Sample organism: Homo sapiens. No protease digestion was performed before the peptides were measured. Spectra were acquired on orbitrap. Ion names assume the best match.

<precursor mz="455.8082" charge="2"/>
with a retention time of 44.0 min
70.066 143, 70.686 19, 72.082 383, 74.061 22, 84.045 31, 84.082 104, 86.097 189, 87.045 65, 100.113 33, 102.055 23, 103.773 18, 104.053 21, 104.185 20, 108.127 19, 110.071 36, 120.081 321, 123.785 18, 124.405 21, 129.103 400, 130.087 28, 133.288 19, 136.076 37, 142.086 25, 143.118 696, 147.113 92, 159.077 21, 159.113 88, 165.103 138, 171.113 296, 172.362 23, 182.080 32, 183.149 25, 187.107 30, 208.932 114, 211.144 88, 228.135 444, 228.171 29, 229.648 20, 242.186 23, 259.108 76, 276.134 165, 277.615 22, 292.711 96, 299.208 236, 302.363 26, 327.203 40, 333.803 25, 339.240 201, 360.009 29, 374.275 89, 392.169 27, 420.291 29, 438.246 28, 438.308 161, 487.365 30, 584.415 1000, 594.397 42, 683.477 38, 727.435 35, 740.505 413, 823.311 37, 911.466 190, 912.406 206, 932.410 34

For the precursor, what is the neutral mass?
Mass (neutral) 909.602 Da, computed as (m/z − 1.00728) × 2.

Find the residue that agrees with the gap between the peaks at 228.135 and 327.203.
The gap amounts to 99.068; the matching residue is valine (V) at residue mass 99.068.

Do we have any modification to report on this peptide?
Negative.

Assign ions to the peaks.
147.113 (y1 +K) | 374.275 (y3 +KV) | 487.365 (y4 +I) | 584.415 (y5 +P) | 292.711 (y5++) | 683.477 (y6 +V) | 740.505 (y7 +G) | 420.291 (y8++ +V) | 171.113 (b2 +AV) | 228.135 (b3 +G) | 327.203 (b4 +V) | 129.103 (y1-H2O) | 130.087 (y1-NH3) | 228.171 (y2-H2O) | 143.118 (a2) | 299.208 (a4) | 183.149 (int(PI-CO)) | 211.144 (int(PI)) | 242.186 (int(IK)) | 339.240 (int(PIK)) | 438.308 (int(VPIK)) | 70.066 (imm P) | 72.082 (imm V) | 84.082 (imm K-NH3) | 86.097 (imm L/I)

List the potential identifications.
{"AVGVPIKVK": 0.99}

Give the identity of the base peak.
Identity of m/z 584.415: y5 - the last 5 residues (PIKVK), charge 1+.